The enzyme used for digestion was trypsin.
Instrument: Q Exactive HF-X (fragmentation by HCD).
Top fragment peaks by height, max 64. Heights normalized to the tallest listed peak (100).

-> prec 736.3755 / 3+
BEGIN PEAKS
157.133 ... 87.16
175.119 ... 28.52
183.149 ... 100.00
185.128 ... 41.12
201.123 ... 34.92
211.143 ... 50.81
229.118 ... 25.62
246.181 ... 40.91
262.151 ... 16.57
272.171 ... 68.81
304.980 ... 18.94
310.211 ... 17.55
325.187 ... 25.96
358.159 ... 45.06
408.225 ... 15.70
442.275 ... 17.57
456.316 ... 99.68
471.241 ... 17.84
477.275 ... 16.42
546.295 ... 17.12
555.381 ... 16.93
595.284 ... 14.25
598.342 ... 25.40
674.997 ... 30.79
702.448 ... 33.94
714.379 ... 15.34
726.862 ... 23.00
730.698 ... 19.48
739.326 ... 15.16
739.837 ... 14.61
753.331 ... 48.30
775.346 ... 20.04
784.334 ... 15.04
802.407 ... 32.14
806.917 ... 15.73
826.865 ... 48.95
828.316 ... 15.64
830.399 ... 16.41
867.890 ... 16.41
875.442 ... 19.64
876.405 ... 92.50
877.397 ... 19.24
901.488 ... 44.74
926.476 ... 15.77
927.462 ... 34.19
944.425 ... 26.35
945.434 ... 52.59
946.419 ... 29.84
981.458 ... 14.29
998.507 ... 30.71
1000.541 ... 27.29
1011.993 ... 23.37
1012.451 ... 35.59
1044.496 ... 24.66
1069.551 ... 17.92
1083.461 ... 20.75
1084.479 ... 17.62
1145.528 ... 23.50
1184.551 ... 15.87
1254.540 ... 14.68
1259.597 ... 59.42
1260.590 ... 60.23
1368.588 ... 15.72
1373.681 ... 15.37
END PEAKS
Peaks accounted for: [(456.32, "y4"), (876.41, "b16++"), (157.13, "a2"), (826.87, "b15++"), (753.33, "b14++"), (358.16, "int. DLE"), (185.13, "b2"), (246.18, "y2"), (1012.45, "b10"), (702.45, "y6"), (675.00, "y18+++"), (325.19, "b4-H2O"), (598.34, "y10++"), (1011.99, "y18++"), (875.44, "y15++"), (730.70, "p-NH3+++"), (310.21, "int. VPL"), (555.38, "y5"), (477.28, "y8++"), (867.89, "b16-NH3++"), (806.92, "y14++"), (1368.59, "b13"), (1254.54, "b12"), (981.46, "b18++"), (595.28, "b6")]
Best candidate: AIASDHSSQDLENHFVPLVK, secure, 99%
Modifications: none
Formula: C97H151N27O32
Monoisotopic mass: 2206.1018 Da
Precursor error: +1.3 ppm
Explained intensity: 44%
Bonds covered: 10 of 19
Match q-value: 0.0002
Neutral mass: 2206.105 Da